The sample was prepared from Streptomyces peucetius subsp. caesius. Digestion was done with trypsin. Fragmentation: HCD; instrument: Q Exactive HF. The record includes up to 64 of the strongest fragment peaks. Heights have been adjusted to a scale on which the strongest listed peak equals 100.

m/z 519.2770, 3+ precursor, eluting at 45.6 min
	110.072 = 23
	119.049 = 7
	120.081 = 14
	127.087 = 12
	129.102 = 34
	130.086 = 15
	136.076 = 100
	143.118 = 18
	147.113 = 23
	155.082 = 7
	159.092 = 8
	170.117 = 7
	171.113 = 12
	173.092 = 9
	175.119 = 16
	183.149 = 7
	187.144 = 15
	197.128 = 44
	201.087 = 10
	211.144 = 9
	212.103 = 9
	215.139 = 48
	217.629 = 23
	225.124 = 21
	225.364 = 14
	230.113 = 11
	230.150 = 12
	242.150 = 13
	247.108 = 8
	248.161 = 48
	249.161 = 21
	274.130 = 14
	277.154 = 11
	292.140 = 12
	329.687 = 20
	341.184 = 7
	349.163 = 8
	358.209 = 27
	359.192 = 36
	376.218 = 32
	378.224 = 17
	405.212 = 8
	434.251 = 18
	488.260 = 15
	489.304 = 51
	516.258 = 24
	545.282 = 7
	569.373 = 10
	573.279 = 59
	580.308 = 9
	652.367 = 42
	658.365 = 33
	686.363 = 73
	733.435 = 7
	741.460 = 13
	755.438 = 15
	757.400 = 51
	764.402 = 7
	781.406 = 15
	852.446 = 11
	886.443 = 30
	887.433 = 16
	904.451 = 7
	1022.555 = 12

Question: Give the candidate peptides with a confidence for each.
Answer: ELGPHGLAEYLQTK
Estimated confidence: 0.99

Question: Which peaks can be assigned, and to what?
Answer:
y1 147.11
y2 248.16
y3 376.22
y4 489.30
y5 652.37
y6 781.41
y7 852.45
y9 1022.56
y10(2+) 580.31
b9 904.45
y1-H2O 129.10
y1-NH3 130.09
y2-H2O 230.15
y3-H2O 358.21
y3-NH3 359.19
b2-H2O 225.12
b5-H2O 516.26
b6-H2O 573.28
b7-H2O 686.36
b8-H2O 757.40
b9-H2O 886.44
a2 215.14
int. GP-CO 127.09
int. LG-CO 143.12
int. GP 155.08
int. LG 171.11
int. AE-CO 173.09
int. AE 201.09
int. QT-H2O 212.10
int. QT 230.11
int. LQ 242.15
int. YL-CO 249.16
int. YL 277.15
int. GPH 292.14
int. GPHG 349.16
int. YLQ 405.21
imm H 110.07
imm Y 136.08

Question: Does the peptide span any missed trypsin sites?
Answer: None present.